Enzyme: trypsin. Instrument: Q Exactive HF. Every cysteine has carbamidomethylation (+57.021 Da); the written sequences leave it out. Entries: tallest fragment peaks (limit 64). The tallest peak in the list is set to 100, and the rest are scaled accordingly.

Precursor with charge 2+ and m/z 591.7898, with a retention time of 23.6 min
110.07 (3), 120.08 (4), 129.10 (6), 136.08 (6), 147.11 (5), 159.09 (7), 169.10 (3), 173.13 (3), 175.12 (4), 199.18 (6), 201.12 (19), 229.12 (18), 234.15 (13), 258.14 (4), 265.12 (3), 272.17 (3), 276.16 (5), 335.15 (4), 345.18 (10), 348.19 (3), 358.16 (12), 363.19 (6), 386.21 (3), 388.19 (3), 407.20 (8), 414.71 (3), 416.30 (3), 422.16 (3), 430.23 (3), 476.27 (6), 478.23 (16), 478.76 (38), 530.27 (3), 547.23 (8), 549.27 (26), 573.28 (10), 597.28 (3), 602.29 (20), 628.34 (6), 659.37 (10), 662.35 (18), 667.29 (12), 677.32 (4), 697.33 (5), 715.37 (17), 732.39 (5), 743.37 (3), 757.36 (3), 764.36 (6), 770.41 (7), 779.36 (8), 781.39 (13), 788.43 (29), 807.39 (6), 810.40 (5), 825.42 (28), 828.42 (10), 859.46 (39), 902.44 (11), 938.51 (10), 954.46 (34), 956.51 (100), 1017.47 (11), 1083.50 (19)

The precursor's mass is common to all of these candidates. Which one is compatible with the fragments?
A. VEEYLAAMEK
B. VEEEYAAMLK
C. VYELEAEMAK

A fits best.

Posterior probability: 0.99
Matched peaks: 147.11 (y(1)); 276.16 (y(2)); 407.20 (y(3)); 478.23 (y(4)); 549.27 (y(5)); 662.35 (y(6)); 825.42 (y(7)); 954.46 (y(8)); 1083.50 (y(9)); 229.12 (b(2)); 358.16 (b(3)); 129.10 (y(1)-H2O); 258.14 (y(2)-H2O); 201.12 (a(2)); 348.19 (YLA internal); 422.16 (EEY internal); 136.08 (imm(Y))